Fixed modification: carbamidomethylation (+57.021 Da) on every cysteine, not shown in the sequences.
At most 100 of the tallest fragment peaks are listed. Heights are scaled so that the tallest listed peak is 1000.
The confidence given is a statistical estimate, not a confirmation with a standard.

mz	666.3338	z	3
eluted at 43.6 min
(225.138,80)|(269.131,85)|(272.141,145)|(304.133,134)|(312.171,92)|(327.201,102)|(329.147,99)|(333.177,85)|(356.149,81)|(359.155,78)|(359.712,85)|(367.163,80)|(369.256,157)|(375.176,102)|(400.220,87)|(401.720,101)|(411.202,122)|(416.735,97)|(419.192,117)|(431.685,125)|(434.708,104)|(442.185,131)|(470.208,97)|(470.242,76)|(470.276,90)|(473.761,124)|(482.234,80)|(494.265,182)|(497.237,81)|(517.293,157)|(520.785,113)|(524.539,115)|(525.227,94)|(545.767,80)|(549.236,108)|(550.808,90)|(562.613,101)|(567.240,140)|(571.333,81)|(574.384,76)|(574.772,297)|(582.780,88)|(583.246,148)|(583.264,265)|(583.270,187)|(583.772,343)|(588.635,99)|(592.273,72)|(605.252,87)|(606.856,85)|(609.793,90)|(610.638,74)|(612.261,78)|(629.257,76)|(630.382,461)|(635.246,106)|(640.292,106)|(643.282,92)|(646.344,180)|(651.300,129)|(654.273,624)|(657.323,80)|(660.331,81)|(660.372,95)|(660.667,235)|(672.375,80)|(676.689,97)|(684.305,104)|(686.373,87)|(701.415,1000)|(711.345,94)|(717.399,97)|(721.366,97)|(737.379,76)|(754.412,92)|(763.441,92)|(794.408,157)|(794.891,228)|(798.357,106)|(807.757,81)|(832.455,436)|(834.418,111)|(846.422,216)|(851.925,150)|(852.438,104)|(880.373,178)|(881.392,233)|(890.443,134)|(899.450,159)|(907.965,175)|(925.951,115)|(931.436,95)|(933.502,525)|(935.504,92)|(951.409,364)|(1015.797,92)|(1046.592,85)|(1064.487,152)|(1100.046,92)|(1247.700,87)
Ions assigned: y3 333.177 | y5 517.293 | y6 630.382 | y7 701.415 | y8 832.455 | y8^2 416.735 | y9 933.502 | y10 1046.592 | y13^2 672.375 | b5 525.227 | b6 654.273 | b8 880.373 | b9 951.409 | b10 1064.487 | y11-NH3^2 550.808 | a5 497.237 | prec-H2O^3 660.331 | prec-NH3^3 660.667 | int. TMA 304.133 | int. PNPEE 567.240
Peptide call: SPNPEEPEALTMALALADK
Estimated confidence: 0.99
Mods: none; Theoretical neutral mass: 1995.9823 Da; Mass error: -1.4 ppm; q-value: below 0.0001; Precursor neutral mass: 1995.980 Da

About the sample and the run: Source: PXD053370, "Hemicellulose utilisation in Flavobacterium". Species: Flavobacterium sp. F52. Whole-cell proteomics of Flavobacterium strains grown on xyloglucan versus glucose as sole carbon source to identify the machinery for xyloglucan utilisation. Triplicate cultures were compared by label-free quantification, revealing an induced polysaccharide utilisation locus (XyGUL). The sample: material: whole cells; medium: minimal A medium with glucose. Digestion protease: trypsin. Measured on Orbitrap Fusion.